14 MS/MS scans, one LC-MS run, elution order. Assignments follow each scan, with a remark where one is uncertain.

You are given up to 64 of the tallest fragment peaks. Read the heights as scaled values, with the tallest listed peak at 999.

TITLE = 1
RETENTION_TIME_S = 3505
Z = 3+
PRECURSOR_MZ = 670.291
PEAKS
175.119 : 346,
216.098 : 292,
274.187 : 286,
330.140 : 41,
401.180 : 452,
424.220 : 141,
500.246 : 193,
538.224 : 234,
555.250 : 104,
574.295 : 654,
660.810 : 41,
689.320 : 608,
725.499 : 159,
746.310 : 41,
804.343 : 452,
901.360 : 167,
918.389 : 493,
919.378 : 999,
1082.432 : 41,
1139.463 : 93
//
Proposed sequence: TNNAVQQNGYN[+0.9840]DDGNEVR
ID confidence: weak
Close rivals: TNNAVQQN[+0.9840]GYNDDGNEVR (weak)
The site of the modification is ambiguous.
Source protein: Outer-membrane porin D (oprQ, Q88R66)
Fragment annotation (top candidate):
175.119,y1
216.098,b2
274.187,y2
330.140,b3
401.180,b4
500.246,b5
574.295,y5
689.320,y6
746.310,y13-H2O 2+
804.343,y7
901.360,y8-H2O
919.378,y8
1082.432,y9
1139.463,y10

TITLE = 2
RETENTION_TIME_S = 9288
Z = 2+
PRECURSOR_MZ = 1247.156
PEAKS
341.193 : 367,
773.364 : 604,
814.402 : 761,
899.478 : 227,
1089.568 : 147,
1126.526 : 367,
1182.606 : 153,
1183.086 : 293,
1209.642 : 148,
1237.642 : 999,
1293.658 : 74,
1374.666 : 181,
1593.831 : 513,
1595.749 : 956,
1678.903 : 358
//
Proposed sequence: SLDRNIDVHTTLIDQVMTVHGK isolated at M+1
ID confidence: weak
Close rivals: none found
Fragment annotation:
341.193,y3
814.402,b7
899.478,y8
1237.642,prec-H2O 2+
1593.831,b14
1678.903,y15

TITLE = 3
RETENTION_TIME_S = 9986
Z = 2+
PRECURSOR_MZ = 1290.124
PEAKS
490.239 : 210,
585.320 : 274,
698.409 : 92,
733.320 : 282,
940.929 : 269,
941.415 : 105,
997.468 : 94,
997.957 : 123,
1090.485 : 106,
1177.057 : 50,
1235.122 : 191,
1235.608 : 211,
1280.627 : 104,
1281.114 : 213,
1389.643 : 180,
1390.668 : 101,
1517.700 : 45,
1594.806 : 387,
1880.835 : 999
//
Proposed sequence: LLTGAELPEHQAEVIEDQDWER isolated at M+1
ID confidence: moderate
Close rivals: LLTADALPEHQAEVIEDQDWER isolated at M+1 (very weak)
Another sequence also explains some of the peaks.
Fragment annotation (top candidate):
490.239,y3
585.320,b6
698.409,b7
733.320,y5
940.929,y15 2+
997.468,y16 2+
1090.485,y8
1280.627,prec-H2O 2+
1281.114,prec-NH3 2+
1389.643,y11
1517.700,y12
1880.835,y15

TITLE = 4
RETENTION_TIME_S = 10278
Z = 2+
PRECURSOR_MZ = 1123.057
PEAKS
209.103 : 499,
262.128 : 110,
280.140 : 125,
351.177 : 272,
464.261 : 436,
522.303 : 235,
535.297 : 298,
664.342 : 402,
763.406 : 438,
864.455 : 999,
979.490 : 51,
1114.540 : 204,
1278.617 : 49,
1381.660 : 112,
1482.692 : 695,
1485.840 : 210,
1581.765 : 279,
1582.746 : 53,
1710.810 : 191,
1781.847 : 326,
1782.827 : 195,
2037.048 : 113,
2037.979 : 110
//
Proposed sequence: HAAALAEVGFNANN[+0.9840]GIGDLYAR
ID confidence: very strong
Close rivals: none found
Modified residues: deamidation on N14
Chemical formula: C98H149N29O32
Theoretical neutral mass: 2244.0923 Da
Source protein: Isocitrate dehydrogenase [NADP] (idh, Q88FS1)
Residues whose order the peaks leave open: H1-A2, G9-F10, N11-N13, G15-D18, L19-R22
Fragment annotation:
209.103,b2
262.128,b3-H2O
280.140,b3
351.177,b4
464.261,b5
522.303,y4
535.297,b6
664.342,b7
763.406,b8
864.455,y8
979.490,y9
1114.540,prec-NH3 2+
1278.617,y12
1381.660,b14
1482.692,y14
1581.765,y15
1710.810,y16
1781.847,y17

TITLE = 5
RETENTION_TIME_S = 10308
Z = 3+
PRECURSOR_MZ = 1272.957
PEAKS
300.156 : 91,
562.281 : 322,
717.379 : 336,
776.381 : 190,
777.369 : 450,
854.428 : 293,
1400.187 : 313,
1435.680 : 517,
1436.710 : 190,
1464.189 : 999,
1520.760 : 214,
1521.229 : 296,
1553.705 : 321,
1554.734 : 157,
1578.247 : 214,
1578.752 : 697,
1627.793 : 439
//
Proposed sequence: LADYVVDIGPGAGVHGGQIVAEGSPQEVMDHPDSLTGK isolated at M+1
ID confidence: weak
Close rivals: none found
Fragment annotation:
300.156,b3
562.281,b5
717.379,y7
776.381,b7
777.369,y14 2+
854.428,y8
1435.680,y29 2+
1464.189,y30 2+
1520.760,y31 2+
1553.705,y14
1578.247,y32 2+
1578.752,y32 2+ iso1
1627.793,y33 2+

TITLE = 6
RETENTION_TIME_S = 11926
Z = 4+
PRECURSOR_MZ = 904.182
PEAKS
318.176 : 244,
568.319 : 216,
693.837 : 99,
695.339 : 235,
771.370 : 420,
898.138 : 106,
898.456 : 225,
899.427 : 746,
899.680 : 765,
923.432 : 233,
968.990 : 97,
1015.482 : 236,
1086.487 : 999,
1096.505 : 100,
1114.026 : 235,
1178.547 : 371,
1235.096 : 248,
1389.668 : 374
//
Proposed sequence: AQDRDGKPFELEC[+57.0215]EGLLAVC[+57.0215]VQHEFDHLNGK isolated at M+2
ID confidence: strong
Close rivals: none found
Modified residues: carbamidomethylation on C13 and carbamidomethylation on C20
Chemical formula: C155H239N45O51S2
Theoretical neutral mass: 3610.6933 Da
Source protein: Peptide deformylase 1 (def1, Q88RR1)
Residues whose order the peaks leave open: A1-K7, P8-F9, E10-E12, C13-E14, G15-L16, L17-Q22, H23-D26, H27-L28, N29-K31
Fragment annotation:
318.176,y3
568.319,y5
693.837,b12 2+
771.370,b7
899.427,prec-NH3 4+
899.680,prec-NH3 4+ iso1
923.432,b16 2+
968.990,y17 2+
1015.482,b9
1096.505,y9

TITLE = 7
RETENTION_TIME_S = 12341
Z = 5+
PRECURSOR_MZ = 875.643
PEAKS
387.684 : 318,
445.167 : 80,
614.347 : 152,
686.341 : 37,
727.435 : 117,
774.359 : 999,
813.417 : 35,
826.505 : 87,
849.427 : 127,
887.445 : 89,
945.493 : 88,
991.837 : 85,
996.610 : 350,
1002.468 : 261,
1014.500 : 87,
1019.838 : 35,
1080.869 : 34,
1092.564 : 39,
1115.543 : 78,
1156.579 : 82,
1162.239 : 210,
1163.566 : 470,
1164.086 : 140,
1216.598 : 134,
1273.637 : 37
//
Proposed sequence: EGFEMAVGRPEVIIREVDGVKQEPFENVTIDIPEESQGK isolated at M+3
ID confidence: weak
Close rivals: none found
Fragment annotation:
387.684,y7 2+
445.167,b4-H2O
774.359,y7
887.445,y8
1002.468,y9
1014.500,b18 2+
1092.564,b20 2+
1115.543,y10
1156.579,b21 2+
1162.239,b31 3+
1163.566,y21-H2O 2+
1164.086,y21-NH3 2+
1216.598,y11

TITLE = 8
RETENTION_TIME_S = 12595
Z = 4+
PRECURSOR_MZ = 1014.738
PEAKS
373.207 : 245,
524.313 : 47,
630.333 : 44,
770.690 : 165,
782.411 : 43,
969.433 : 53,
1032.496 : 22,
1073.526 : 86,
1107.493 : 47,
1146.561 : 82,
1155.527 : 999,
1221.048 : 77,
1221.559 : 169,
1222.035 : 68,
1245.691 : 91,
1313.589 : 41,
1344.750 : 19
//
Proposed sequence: IIESVYQGAGQLAVNAMPPTQWSYDDSIKDAAFDPEK isolated at M+1
ID confidence: weak
Close rivals: none found
Fragment annotation:
373.207,y3
770.690,y20 3+
1155.527,y20 2+
1221.048,y21 2+
1221.559,y21 2+ iso1
1313.589,y23 2+

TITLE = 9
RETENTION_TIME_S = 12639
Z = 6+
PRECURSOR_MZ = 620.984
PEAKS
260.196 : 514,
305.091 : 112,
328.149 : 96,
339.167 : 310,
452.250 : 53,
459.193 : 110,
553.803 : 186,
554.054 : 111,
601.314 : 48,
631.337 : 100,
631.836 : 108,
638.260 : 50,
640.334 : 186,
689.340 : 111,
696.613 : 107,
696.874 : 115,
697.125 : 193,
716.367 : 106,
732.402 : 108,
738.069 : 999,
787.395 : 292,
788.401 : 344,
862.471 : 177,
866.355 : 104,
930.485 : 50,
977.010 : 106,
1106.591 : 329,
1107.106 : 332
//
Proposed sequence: SC[+57.0215]GVSFLDAPTEMLPAALHYLGKPTDSTKKEDLK isolated at M+1
ID confidence: weak
Close rivals: none found
Fragment annotation:
260.196,y2
305.091,b3
328.149,int PTE
459.193,int PTEM
631.337,y11 2+
631.836,y11 2+ iso1
638.260,b6
738.069,y20 3+
862.471,y23 3+
866.355,b8
930.485,y16 2+
1106.591,y20 2+

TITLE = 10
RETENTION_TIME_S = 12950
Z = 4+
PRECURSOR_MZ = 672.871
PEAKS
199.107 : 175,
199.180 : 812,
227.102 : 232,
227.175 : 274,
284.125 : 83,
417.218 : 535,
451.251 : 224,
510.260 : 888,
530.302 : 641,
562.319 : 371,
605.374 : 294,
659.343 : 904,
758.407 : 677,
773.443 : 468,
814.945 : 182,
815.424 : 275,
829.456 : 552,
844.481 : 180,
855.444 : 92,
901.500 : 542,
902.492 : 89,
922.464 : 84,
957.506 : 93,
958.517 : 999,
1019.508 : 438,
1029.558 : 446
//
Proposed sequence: LLPESFTGTLITSKEIQGLELNAGR isolated at M+1
ID confidence: strong
Close rivals: none found
Modified residues: none
Chemical formula: C119H199N31O39
Theoretical neutral mass: 2686.4541 Da
Source protein: Outer-membrane porin D (oprQ, Q88R66)
Residues whose order the peaks leave open: P3-L10, T12-I16, N22-R25
Fragment annotation:
199.107,int PE-CO
199.180,a2
227.102,int PE
227.175,b2
417.218,y4
530.302,y5
659.343,y6
758.407,y14 2+
814.945,y15 2+
829.456,y8
957.506,y9
958.517,b18 2+

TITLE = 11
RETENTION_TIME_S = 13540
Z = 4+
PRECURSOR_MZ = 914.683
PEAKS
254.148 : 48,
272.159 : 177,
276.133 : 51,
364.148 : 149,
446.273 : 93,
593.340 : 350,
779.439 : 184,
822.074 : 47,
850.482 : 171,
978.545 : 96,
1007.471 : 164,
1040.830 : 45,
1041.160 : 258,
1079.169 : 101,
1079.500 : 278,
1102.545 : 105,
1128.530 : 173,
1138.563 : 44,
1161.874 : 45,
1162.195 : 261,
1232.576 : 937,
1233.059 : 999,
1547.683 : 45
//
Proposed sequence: GITFDTGGISLKPGAGMDEMKYDMC[+57.0215]GAASVFGTLR isolated at M+2
ID confidence: strong
Close rivals: none found
Modified residues: carbamidomethylation on C25
Chemical formula: C157H249N41O51S4
Theoretical neutral mass: 3652.7034 Da
Source protein: Probable cytosol aminopeptidase (pepA, Q88P73)
Residues whose order the peaks leave open: G1-I2, T6-K21, Y22-M24, G26-A27, S29-V30, G32-R35
Fragment annotation:
254.148,b3-H2O
272.159,b3
364.148,int TFD
446.273,y4
593.340,y5
779.439,y7
850.482,y8
978.545,y10
1040.830,y30 3+
1041.160,y30 3+ iso1
1079.169,y31 3+
1079.500,y31 3+ iso1
1138.563,y11
1161.874,y33 3+
1547.683,y14

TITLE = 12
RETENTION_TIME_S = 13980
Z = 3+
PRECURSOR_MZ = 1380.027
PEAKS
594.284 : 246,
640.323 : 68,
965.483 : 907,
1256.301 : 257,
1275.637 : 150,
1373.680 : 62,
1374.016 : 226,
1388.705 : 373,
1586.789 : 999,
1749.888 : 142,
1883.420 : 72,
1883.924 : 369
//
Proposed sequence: GWKPGNPLDPQTTVGALVDTQQMNTVLSYIEAGHKDGAK isolated at M+1
ID confidence: weak
Close rivals: GWKPGNPLDPQTTVGALVDTQQMN[+0.9840]TVLSYIEAGHKDGAK (very weak)
Fragment annotation (top candidate):
594.284,int PGNPLD
640.323,b6
965.483,b9
1275.637,y12
1373.680,prec-H2O 3+
1374.016,prec-NH3 3+
1388.705,y13
1586.789,y30 2+
1883.420,y36 2+
1883.924,y36 2+ iso1

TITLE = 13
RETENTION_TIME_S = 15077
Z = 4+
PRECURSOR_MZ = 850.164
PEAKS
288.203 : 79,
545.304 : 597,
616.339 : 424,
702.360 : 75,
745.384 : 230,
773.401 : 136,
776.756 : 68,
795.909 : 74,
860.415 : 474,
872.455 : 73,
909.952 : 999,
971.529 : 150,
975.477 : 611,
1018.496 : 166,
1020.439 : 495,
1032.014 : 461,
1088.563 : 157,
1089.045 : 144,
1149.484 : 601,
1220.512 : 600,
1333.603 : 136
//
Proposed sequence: KLGQLFC[+57.0215]DNKASDILDMLLAEC[+57.0215]DEAGAEIR isolated at M+2
ID confidence: strong
Close rivals: KLGQLFC[+57.0215]DNKASDILDMLLAEC[+57.0215]DEAGAELR isolated at M+2 (very weak)
The sequence fits with Ile and with Leu.
Modified residues: carbamidomethylation on C7 and carbamidomethylation on C22
Chemical formula: C143H235N39O50S3
Theoretical neutral mass: 3394.6207 Da
Source protein: Oxidoreductase with FAD/NAD(P)-binding domain (yhiN, Q88D74)
Residues whose order the peaks leave open: K1-I14, L15-D16, G26-E28, I29-R30
Fragment annotation (top candidate):
288.203,y2
545.304,y5
616.339,y6
745.384,y7
795.909,b14 2+
860.415,y8
909.952,b16 2+
975.477,b17 2+
1020.439,y9
1032.014,b18 2+
1088.563,b19 2+
1149.484,y10
1220.512,y11
1333.603,y12

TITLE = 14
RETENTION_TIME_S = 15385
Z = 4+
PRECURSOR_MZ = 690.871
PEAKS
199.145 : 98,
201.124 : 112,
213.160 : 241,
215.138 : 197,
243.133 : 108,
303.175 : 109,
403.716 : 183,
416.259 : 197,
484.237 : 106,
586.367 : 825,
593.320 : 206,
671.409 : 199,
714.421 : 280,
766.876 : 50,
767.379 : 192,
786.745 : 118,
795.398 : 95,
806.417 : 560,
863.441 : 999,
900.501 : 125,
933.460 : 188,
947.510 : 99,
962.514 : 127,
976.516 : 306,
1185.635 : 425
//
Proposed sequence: VVVTGMGM[+15.9949]LSPLGTDVPSTWQGILAGR isolated at M+2
ID confidence: weak
Close rivals: VVVTGM[+15.9949]GMLSPLGTDVPSTWQGILAGR isolated at M+2 (weak)
The site of the modification is ambiguous.
Source protein: 3-oxoacyl-[acyl-carrier-protein] synthase 2 (fabF, Q88LL4)
Fragment annotation (top candidate):
199.145,b2
303.175,y3
416.259,y4
484.237,int PLGTD
586.367,y6
593.320,y11 2+
714.421,y7
900.501,y8
1185.635,y11

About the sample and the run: The sample originates from Pseudomonas putida KT2440. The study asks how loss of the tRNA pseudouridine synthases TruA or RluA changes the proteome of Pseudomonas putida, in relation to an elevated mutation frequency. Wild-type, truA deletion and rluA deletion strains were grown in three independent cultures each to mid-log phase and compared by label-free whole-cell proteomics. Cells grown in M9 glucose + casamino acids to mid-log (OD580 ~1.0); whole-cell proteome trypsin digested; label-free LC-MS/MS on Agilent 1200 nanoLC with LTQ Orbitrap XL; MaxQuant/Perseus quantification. Sample conditions: strain: PaW85 (KT2440 isogenic); material: whole cells; genotype: truA deletion; medium: M9 glucose + casamino acids; time: mid-log phase. Digested with trypsin. Instrument: LTQ Orbitrap XL.